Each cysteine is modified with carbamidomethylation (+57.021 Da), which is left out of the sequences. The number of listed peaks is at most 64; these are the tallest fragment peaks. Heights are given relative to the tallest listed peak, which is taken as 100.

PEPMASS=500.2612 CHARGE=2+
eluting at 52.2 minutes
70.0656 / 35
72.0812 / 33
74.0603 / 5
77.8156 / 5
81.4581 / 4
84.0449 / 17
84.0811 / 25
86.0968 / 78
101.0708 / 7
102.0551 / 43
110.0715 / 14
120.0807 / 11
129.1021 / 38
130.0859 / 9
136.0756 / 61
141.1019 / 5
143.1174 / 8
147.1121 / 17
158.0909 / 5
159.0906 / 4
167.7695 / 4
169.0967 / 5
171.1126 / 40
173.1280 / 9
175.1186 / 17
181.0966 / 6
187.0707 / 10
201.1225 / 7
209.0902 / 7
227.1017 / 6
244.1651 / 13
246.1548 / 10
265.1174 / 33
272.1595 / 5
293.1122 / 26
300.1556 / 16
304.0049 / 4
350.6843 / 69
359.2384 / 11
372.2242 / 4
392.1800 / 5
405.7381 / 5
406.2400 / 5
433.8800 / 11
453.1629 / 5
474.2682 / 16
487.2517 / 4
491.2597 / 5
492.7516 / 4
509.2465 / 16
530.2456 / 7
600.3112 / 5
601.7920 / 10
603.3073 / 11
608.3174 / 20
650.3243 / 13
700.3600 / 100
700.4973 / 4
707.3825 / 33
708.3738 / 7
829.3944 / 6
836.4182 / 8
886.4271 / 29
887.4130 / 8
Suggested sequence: LGEPEDIAR
Match confidence: very high
Close rivals: nothing close
PTMs: none | Mass error: +4.6 ppm | Share of listed intensity explained: 51% | Protein: Acetoacetyl-CoA reductase (phbB, A0A9E4NV74) | Position in protein: 205-213 | Observed mass: 998.508 Da | Stretches of unproven order: none
Peaks accounted for:
70.0656: immonium P
84.0449: immonium E-H2O
86.0968: immonium L/I
102.0551: immonium E
143.1174: a2
158.0909: y1-NH3
171.1126: b2
175.1186: y1
187.0707: int GE
209.0902: int EP-H2O
227.1017: int EP
246.1548: y2
272.1595: a3
300.1556: b3
350.6843: y6++
359.2384: y3
474.2682: y4
491.2597: parent-H2O++
603.3073: y5
700.3600: y6
829.3944: y7
886.4271: y8

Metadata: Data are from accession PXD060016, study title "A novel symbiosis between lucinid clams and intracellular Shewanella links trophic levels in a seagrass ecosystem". Experimental condition: organism: Loripes orbiculatus with symbionts (Candidatus Thiodiazotropha taylori, Shewanella sp.); material: gill tissue; setting: intertidal seagrass sediment. The protease used was trypsin. The instrument in this experiment was Q Exactive HF; ions were fragmented by HCD.